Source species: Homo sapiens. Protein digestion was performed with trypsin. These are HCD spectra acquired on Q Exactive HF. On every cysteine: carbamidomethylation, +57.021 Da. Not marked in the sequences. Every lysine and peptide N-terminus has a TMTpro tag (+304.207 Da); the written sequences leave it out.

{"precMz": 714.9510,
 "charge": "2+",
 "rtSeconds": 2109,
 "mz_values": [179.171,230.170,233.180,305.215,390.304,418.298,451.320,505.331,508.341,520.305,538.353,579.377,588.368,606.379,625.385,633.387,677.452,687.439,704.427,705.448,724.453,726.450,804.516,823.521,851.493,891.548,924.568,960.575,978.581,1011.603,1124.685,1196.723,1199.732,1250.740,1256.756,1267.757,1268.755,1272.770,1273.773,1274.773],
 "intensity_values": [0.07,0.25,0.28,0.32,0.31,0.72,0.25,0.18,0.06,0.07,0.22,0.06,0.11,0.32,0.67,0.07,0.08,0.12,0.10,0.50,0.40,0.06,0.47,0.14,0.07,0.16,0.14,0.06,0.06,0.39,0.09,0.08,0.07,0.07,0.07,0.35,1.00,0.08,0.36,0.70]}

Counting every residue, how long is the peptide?
Length: 8 residues.

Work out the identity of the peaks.
451.320 [y1 +K], 538.353 [y2 +S], 625.385 [y3 +S], 724.453 [y4 +V], 823.521 [y5 +V], 924.568 [y6 +T], 1011.603 [y7 +S], 418.298 [b1 +I], 505.331 [b2 +S], 606.379 [b3 +T], 705.448 [b4 +V], 804.516 [b5 +V], 891.548 [b6 +S], 978.581 [b7 +S], 588.368 [b3-H2O], 687.439 [b4-H2O], 960.575 [b7-H2O], 390.304 [a1], 677.452 [a4], 305.215 [intact tag]

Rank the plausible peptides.
ISTVVSSK (high)

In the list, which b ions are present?
b1, b2, b3, b4, b5, b6 and b7.

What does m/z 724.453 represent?
The ion at m/z 724.453 is y4, corresponding to the last 4 residues (VSSK), charge 1+.

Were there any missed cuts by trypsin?
None were missed.

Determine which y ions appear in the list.
y1, y2, y3, y4, y5, y6 and y7.